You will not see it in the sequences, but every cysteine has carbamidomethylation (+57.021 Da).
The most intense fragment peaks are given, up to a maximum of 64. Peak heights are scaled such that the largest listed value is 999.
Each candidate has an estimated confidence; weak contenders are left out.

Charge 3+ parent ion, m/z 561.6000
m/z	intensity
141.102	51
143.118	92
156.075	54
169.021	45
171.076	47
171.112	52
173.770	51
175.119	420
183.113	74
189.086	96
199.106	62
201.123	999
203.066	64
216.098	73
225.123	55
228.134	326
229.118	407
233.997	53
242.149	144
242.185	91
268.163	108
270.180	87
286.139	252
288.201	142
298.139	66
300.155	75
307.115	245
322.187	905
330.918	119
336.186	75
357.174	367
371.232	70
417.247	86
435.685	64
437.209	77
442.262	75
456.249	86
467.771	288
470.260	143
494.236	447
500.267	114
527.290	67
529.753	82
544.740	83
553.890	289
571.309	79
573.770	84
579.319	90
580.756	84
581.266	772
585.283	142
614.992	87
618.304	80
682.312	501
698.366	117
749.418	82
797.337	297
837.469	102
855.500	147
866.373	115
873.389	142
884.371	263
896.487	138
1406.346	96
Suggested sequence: [Acetyl]-DLAKDITSDTSGDFR (0.70); or DLAK[Acetyl]DITSDTSGDFR (0.30)
The doubt is over which residue is modified.
From protein: Annexin A1 (ANXA1, P04083)
Protein's organism: Homo sapiens
Precursor neutral mass: 1681.778 Da
Assigned peaks for the first candidate:
m/z 175.119: y1+
m/z 322.187: y2+
m/z 437.209: y3+
m/z 442.262: a4+
m/z 470.260: b4+
m/z 494.236: y4+
m/z 581.266: y5+
m/z 585.283: b5+
m/z 682.312: y6+
m/z 698.366: b6+
m/z 797.337: y7+
m/z 866.373: y8-H2O+
m/z 884.371: y8+

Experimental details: Derived from Homo sapiens. The peptides result from digestion with trypsin. The experiment used HCD for fragmentation.